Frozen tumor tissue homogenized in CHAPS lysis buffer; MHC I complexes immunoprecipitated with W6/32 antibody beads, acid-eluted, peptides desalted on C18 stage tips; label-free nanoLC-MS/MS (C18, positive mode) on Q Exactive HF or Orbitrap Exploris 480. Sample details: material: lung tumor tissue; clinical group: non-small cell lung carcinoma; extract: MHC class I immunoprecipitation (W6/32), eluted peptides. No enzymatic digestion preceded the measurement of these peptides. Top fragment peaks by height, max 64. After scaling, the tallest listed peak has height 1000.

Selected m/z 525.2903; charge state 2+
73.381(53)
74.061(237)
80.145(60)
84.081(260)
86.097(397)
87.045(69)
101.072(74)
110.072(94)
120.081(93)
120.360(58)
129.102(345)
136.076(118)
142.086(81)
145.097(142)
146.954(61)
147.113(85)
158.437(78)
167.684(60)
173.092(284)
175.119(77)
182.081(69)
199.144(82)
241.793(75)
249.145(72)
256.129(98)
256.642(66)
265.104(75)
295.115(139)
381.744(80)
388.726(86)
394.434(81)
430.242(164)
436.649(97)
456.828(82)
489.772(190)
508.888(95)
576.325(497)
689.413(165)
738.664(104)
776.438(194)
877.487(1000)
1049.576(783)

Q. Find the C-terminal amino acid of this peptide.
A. That is arginine (R).

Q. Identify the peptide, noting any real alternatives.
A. ATTSLSWKR, probability 99%

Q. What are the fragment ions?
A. 74.061 Imm-T; 84.081 Imm-K-NH3; 86.097 Imm-L/I; 145.097 a2; 173.092 b2; 175.119 y1; 256.129 b3-H2O; 388.726 y6²⁺; 430.242 y7-H2O²⁺; 489.772 y8²⁺; 576.325 y4; 689.413 y5; 776.438 y6; 877.487 y7; 1049.576 precursor

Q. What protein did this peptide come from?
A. Hypoxia-inducible factor 1-alpha (HIF1A, Q16665), residues 746 to 754.